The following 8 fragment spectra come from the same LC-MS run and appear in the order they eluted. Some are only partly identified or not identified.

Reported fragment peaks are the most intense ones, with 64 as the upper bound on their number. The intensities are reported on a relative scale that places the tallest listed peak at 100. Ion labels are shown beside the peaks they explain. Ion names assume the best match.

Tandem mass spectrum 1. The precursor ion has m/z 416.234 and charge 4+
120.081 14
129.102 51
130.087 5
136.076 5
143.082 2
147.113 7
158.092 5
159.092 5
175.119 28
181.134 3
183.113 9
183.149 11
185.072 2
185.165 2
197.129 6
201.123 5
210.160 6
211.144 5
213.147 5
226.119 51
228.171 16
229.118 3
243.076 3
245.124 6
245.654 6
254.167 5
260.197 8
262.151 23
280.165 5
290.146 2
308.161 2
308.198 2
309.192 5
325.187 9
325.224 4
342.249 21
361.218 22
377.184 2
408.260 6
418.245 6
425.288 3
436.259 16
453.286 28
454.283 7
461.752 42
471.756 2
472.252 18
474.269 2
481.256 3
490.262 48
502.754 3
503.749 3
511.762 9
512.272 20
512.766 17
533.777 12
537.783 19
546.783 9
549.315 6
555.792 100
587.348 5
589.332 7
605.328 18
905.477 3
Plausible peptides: no confident match

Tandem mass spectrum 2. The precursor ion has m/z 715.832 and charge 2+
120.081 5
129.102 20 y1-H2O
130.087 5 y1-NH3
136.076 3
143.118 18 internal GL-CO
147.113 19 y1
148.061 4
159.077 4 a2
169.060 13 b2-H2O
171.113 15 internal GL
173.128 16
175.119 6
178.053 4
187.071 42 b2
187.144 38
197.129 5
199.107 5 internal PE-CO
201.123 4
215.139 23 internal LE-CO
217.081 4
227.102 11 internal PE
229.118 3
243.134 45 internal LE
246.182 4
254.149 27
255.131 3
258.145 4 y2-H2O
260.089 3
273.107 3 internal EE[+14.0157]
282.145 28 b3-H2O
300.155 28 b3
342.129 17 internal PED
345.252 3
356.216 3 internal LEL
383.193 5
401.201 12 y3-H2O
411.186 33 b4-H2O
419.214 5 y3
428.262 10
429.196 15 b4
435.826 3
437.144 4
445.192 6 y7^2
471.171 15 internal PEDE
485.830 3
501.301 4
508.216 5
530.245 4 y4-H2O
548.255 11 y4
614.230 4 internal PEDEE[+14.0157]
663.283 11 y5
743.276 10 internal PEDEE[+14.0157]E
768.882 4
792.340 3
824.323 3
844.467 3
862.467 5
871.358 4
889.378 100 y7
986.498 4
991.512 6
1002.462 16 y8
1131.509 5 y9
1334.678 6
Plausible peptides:
* EGLELPEDEE[+14.0157]EK (85%)

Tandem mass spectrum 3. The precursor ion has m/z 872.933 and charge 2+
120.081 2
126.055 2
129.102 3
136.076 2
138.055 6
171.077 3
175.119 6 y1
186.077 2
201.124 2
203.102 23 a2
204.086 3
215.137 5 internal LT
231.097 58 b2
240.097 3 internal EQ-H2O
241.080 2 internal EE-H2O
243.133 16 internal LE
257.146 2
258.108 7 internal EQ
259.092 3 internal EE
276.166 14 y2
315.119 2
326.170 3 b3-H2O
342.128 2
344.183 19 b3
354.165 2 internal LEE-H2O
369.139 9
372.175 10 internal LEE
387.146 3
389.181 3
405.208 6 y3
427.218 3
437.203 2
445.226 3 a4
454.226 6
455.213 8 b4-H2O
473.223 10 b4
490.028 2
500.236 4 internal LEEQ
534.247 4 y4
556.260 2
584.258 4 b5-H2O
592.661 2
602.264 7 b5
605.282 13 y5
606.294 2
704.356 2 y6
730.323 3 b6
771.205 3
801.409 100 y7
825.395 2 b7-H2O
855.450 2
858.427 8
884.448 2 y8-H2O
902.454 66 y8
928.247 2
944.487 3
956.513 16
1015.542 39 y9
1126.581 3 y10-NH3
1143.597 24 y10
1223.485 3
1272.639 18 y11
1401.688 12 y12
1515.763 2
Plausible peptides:
* SE[+14.0157]LEEQLTPVAEETR (90%)

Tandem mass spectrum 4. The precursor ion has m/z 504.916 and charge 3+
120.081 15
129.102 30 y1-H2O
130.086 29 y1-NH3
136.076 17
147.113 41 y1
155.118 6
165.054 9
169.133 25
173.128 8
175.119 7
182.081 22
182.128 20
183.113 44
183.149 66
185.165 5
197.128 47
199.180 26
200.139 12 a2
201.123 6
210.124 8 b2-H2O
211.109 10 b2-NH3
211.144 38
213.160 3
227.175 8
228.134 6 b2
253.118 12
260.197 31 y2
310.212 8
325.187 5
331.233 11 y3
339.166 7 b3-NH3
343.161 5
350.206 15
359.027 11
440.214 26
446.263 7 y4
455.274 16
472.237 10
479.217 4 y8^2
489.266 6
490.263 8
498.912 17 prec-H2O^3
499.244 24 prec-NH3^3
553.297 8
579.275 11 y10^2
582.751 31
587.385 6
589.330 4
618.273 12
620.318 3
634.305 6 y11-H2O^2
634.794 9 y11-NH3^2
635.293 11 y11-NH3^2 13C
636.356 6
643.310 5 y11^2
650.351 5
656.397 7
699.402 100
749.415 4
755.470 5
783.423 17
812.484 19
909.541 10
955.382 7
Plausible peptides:
* QVQSLTC[+57.0215]EVDALK, carrying a sodium ion in place of a proton (+21.982 Da) at an undetermined site (90%)

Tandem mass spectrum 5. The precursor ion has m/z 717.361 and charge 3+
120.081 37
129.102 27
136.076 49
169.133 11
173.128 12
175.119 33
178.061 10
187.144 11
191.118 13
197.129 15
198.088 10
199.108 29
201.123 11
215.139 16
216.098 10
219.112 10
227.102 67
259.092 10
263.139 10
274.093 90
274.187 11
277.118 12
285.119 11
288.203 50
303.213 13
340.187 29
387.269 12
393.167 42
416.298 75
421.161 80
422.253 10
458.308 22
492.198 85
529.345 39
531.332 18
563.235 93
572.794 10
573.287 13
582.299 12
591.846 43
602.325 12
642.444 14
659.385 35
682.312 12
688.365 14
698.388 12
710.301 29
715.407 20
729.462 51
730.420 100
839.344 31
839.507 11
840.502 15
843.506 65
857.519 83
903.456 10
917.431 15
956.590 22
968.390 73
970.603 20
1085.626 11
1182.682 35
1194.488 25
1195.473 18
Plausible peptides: no reliable match

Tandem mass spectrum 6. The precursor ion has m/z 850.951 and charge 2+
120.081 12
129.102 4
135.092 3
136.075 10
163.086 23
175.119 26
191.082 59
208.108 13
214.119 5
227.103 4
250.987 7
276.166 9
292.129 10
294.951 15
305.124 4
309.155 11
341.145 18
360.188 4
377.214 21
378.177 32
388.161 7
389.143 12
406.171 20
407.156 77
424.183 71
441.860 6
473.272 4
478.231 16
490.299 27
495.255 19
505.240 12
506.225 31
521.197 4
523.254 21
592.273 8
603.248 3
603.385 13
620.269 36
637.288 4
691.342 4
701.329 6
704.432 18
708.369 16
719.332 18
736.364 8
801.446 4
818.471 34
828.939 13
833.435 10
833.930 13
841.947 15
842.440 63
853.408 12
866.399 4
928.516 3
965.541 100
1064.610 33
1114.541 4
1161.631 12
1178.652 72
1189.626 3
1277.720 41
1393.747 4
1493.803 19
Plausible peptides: unidentified

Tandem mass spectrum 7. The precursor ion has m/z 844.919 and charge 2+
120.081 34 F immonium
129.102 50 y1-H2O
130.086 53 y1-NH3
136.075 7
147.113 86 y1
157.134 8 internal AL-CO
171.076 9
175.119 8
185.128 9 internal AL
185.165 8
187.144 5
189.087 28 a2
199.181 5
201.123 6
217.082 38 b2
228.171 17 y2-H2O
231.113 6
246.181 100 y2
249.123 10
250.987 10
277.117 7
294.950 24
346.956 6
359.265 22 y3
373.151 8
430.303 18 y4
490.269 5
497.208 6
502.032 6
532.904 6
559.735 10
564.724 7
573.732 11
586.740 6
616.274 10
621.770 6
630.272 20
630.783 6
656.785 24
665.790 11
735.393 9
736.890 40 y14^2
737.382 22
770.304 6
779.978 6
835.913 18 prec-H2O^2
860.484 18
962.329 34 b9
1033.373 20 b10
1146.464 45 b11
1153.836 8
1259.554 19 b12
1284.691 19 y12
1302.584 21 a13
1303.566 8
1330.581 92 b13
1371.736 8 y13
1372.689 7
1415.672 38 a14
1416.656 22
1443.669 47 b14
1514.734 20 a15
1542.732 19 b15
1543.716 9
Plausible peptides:
* SETSGSFEDALLAIVK with a sodium ion in place of a proton (+21.982 Da); the site is not settled (90%)

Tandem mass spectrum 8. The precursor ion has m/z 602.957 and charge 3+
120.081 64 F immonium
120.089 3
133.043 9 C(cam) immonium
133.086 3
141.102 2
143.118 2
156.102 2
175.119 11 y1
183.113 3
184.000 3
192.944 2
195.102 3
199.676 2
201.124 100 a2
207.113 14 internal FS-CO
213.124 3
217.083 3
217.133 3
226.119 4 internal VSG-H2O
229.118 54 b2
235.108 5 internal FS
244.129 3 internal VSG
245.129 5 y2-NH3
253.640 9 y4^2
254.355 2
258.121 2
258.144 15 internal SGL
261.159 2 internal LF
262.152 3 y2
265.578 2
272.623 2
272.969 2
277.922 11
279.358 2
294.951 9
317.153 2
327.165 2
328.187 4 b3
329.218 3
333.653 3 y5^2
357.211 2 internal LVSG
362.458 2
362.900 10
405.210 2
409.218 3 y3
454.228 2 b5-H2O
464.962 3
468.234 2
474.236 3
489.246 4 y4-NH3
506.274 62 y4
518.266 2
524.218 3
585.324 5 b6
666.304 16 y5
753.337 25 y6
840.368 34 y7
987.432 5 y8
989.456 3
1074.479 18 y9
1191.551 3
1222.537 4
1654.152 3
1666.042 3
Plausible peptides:
* DLVSGLFSFSSC[+57.0215]PFSR at M+1 (99%)

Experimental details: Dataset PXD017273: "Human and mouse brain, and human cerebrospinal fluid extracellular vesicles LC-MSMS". The study covers Homo sapiens and Mus musculus. The sample: material: cerebrospinal fluid extracellular vesicles; extract: phosphatidylserine affinity capture (MagCapture), in-gel digestion. Proteolytic enzyme: trypsin. The instrument in this experiment was Q Exactive HF; ions were fragmented by HCD.